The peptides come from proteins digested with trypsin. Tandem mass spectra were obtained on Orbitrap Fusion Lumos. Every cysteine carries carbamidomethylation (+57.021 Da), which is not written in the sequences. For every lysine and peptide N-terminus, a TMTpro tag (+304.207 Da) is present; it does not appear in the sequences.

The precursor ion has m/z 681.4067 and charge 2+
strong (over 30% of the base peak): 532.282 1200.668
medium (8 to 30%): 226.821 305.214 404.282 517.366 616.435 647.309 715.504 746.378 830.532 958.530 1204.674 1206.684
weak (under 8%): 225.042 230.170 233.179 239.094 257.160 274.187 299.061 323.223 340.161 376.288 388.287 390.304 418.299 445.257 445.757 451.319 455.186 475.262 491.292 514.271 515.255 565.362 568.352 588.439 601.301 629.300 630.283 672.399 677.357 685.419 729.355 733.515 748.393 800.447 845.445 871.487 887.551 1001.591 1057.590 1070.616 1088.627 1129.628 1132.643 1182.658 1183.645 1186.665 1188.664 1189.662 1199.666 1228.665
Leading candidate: VLVVDGGGSVR [high, 99%]
Mods: only the fixed ones; Bond coverage: 8 of 10; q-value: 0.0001; Order taken from the database: V10-R11
Peak assignments:
mz,ion
532.282,y6
647.309,y7
404.282,b1
616.435,b3
830.532,b5
517.366,b2
958.530,y10
715.504,b4
305.214,tag ion
746.378,y8
376.288,a1
845.445,y9
629.300,y7-H2O
630.283,y7-NH3
672.399,p-H2O(2+)
1088.627,b9
515.255,y6-NH3
1070.616,b9-H2O
588.439,a3
257.160,y2-NH3
729.355,y8-NH3
887.551,b6
475.262,y5
274.187,y2
514.271,y6-H2O
1001.591,b8